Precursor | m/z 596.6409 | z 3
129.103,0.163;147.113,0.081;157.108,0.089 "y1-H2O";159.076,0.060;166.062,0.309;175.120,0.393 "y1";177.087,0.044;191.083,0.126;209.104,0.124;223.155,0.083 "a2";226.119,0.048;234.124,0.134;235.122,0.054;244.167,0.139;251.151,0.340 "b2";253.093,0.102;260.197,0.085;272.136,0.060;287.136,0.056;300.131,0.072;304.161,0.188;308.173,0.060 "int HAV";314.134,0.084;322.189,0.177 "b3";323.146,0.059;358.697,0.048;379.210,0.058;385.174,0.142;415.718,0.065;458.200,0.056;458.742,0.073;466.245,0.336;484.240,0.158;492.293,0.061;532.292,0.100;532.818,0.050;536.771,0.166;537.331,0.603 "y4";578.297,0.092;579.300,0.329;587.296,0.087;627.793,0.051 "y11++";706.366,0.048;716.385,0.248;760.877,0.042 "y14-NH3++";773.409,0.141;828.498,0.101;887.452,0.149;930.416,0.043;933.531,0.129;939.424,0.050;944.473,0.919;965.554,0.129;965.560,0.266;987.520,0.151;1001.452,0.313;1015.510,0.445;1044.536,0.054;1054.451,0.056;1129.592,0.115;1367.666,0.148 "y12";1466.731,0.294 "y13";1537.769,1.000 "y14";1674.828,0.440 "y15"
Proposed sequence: IHAVLGC(cam)GGDRDPHKR
Estimated confidence: 90%
Modifications: carbamidomethylation on C7
Mass error: -0.0 ppm
Explained intensity: 34%
Cleavages seen: 7 of 15
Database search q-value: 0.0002
Species: Streptomyces rimosus
Precursor neutral mass: 1786.901 Da

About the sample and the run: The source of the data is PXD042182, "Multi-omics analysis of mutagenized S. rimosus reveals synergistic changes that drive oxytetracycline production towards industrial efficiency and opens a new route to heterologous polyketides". The analysed material came from Streptomyces rimosus subsp. rimosus. Recorded for this sample: material: cells. Digestion: trypsin. Run on Q Exactive HF. Multiply charged fragments may be listed at their singly charged m/z, since the data were charge-deconvoluted.